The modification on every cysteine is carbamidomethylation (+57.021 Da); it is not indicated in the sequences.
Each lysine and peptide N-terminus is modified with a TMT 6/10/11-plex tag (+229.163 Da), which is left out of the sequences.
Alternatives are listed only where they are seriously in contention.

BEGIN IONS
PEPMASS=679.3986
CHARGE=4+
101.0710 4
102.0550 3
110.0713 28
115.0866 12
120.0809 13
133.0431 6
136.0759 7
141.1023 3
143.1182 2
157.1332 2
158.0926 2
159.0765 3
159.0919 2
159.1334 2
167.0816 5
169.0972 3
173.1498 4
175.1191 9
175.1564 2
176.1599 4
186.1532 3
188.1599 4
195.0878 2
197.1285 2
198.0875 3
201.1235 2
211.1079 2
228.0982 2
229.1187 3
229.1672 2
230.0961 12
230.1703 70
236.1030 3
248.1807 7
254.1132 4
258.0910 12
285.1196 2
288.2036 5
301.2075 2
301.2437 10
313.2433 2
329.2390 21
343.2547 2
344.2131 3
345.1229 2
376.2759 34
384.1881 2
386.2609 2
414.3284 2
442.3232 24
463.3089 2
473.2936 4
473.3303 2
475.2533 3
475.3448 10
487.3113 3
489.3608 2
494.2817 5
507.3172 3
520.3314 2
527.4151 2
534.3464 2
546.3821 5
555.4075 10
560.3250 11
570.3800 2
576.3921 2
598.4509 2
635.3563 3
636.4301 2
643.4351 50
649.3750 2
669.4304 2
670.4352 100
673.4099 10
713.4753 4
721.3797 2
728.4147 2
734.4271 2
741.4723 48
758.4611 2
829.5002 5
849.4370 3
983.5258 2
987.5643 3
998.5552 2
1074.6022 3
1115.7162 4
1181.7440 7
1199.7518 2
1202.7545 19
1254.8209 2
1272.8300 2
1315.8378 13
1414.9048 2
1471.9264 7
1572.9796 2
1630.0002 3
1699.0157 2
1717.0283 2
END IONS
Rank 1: VLLDAPCSGTGVISKDPAVK
Chance of being right: 99%
Modifications: only the fixed ones
Monoisotopic mass: 2713.5657 Da
Matched intensity: 70%
Cleavages seen: 18 of 19
From protein: 28S rRNA (cytosine(4447)-C(5))-methyltransferase (NOP2, P46087)
Protein positions: 457-476
Organism: Homo sapiens
Precursor neutral mass: 2713.565 Da
Residues whose order the peaks leave open: P6-C7
What each peak is: {"b4": 670.4352, "tag ion": 230.1703, "y4": 643.4351, "b5": 741.4723, "y1": 376.2759, "b2": 442.3232, "b1": 329.2390, "y7": 1202.7545, "y8": 1315.8378, "internal PC": 258.0910, "internal PC-CO": 230.0961, "internal SKD": 560.3250, "y2": 475.3448, "b3": 555.4075, "internal ISKD": 673.4099, "a1": 301.2437, "y10": 1471.9264, "immonium C(cam)": 133.0431, "y3": 546.3821, "a5": 713.4753, "internal KD": 473.2936, "y6": 1115.7162, "y12": 1630.0002, "internal AP-CO": 141.1023, "internal AP": 169.0972, "internal GT": 159.0765, "internal LD": 229.1187, "y15^2": 987.5643, "y5": 758.4611, "internal PCS": 345.1229, "y13-H2O": 1699.0157, "y13": 1717.0283, "internal IS": 201.1235, "a2": 414.3284, "y11": 1572.9796, "b7": 998.5552, "y9": 1414.9048, "a3": 527.4151}

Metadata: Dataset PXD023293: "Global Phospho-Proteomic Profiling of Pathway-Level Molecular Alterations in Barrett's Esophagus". Biological source: Homo sapiens. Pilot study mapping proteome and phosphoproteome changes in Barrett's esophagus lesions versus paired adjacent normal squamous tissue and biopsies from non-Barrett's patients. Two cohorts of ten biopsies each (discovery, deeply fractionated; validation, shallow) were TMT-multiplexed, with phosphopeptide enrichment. The sample: material: esophageal biopsy; multiplexed: Barrett's esophagus, paired adjacent normal and non-Barrett's control biopsies. Digestion enzyme: trypsin. Analysis was carried out on Q Exactive HF-X. Peaks come from MaxQuant's processed lists, in which most multiply charged fragments are given as 1+.